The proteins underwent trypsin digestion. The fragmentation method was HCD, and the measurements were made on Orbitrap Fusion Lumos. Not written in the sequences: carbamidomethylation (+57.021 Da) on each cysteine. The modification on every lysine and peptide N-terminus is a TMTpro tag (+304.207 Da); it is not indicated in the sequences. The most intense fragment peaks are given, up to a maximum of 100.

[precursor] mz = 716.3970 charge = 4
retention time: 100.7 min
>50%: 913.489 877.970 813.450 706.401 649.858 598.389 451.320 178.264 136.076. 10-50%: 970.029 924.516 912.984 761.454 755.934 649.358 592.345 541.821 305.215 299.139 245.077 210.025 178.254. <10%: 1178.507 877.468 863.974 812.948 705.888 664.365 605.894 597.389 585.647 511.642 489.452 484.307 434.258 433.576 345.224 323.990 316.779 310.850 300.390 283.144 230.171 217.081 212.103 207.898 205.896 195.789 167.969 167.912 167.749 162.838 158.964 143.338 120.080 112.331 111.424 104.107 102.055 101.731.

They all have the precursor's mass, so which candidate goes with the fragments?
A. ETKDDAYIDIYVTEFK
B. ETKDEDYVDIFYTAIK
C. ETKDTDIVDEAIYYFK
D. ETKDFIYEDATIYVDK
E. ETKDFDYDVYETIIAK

(C)
Ion types: b and y; matched: 5 for A, 4 for B, 15 for C, 4 for D and 4 for E.

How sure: firm
Annotation: 913.489: b11++ | 649.858: b6++ | 706.401: b7++ | 877.970: b10++ | 598.389: y2 | 813.450: b9++ | 136.076: imm Y | 451.320: y1 | 761.454: y3 | 755.934: b8++ | 924.516: y4 | 541.821: b4++ | 245.077: int DE | 970.029: b12++ | 592.345: b5++ | 305.215: tag ion | 484.307: b3++ | 434.258: b1 | 120.080: imm F | 102.055: imm E | 217.081: int DT